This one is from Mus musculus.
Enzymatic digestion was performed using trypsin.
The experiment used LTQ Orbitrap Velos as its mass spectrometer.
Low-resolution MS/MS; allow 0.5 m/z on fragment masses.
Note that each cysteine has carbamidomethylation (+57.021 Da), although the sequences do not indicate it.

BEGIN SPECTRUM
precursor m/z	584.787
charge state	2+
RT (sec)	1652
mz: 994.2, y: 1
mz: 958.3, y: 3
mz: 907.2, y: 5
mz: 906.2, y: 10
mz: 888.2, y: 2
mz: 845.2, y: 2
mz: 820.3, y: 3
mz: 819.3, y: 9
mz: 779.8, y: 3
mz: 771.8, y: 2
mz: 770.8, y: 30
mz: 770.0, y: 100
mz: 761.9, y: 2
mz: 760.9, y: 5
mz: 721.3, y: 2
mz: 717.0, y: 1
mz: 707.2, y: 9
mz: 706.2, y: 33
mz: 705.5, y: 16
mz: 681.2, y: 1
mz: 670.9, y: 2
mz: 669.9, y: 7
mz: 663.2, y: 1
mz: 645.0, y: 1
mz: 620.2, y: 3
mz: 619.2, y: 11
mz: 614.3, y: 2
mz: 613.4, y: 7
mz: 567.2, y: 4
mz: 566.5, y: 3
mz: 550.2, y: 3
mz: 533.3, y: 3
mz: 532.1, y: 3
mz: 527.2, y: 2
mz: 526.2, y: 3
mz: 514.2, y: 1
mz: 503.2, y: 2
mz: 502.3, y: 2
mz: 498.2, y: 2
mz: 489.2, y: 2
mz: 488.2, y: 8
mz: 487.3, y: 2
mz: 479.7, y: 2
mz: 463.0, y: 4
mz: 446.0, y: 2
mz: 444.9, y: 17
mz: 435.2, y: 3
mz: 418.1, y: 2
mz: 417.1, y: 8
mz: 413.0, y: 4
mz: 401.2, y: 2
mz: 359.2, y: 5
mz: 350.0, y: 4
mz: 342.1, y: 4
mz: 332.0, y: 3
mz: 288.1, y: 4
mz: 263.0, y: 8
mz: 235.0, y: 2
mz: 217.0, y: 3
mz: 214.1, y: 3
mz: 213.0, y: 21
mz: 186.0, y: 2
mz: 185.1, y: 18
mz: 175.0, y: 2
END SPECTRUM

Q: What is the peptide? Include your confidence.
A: FDSLSMEALR
Est. probability: 0.99
Alternative assignments: n/a

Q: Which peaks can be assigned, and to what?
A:
m/z 706.2: y6
m/z 444.9: y8-H2O 2+
m/z 619.2: y5
m/z 906.2: y8
m/z 819.3: y7
m/z 707.2: y6 13C
m/z 488.2: y4
m/z 263.0: b2
m/z 359.2: y3
m/z 907.2: y8 13C
m/z 350.0: b3
m/z 288.1: y2
m/z 342.1: y3-NH3
m/z 463.0: b4
m/z 620.2: y5 13C
m/z 820.3: y7 13C
m/z 332.0: b3-H2O
m/z 435.2: a4
m/z 532.1: b5-H2O
m/z 550.2: b5
m/z 235.0: a2
m/z 489.2: y4 13C
m/z 175.0: y1
m/z 681.2: b6

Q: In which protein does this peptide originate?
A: Retinaldehyde-binding protein 1 (Rlbp1, Q9Z275), residues 128 to 137.

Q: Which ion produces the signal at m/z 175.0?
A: The peak at m/z 175.0 is assigned to y1, which represents the last residue (R), charge 1+.

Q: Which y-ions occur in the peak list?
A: y1, y2, y3, y4, y5, y6, y7 and y8.